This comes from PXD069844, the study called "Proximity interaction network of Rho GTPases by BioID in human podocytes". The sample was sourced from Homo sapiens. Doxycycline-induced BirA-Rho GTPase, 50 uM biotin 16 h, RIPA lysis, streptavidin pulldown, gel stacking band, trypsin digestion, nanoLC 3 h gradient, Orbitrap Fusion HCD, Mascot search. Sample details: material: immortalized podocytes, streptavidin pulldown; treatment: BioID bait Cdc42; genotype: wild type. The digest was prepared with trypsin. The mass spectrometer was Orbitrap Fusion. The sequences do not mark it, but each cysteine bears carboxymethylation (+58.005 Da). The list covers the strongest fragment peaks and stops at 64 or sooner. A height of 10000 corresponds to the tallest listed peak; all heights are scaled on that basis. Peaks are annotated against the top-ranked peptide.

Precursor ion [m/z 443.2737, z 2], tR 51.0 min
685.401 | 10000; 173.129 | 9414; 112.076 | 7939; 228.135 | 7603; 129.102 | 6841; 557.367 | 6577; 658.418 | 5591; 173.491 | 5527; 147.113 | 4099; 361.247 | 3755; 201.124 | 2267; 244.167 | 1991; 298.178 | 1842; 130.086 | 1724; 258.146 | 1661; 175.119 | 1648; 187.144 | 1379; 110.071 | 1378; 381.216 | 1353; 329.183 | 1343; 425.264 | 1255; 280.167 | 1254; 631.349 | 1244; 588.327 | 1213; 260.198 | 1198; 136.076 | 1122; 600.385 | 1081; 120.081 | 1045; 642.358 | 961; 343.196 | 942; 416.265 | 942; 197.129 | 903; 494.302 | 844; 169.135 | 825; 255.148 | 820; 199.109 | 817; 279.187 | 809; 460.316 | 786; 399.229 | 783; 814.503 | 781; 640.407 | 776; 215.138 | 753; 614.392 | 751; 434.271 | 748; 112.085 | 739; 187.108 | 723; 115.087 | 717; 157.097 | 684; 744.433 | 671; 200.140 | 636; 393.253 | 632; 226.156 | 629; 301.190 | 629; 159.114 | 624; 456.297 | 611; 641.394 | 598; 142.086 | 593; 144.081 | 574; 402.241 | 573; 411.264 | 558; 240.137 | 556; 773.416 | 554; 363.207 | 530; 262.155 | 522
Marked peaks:
129.102,y(1)-18
130.086,y(1)-17
147.113,y(1)
200.140,a(2)
228.135,b(2)
260.198,y(2)
279.187,y(5)^2+
280.167,int TPV-18
298.178,int TPV
301.190,a(3)
329.183,b(3)
361.247,y(3)
411.264,int PVTL
434.271,precursor-18^2+
460.316,y(4)
557.367,y(5)
640.407,y(6)-18
641.394,y(6)-17
658.418,y(6)
814.503,y(7)
Interpretation: AK(fo)TPVTLK
Confidence: moderate
Other candidates: (fo)-AKTPVTLK [very weak]
Protein match: Lamina-associated polypeptide 2, isoforms beta/gamma (TMPO, P42167)
Precursor neutral mass: 884.533 Da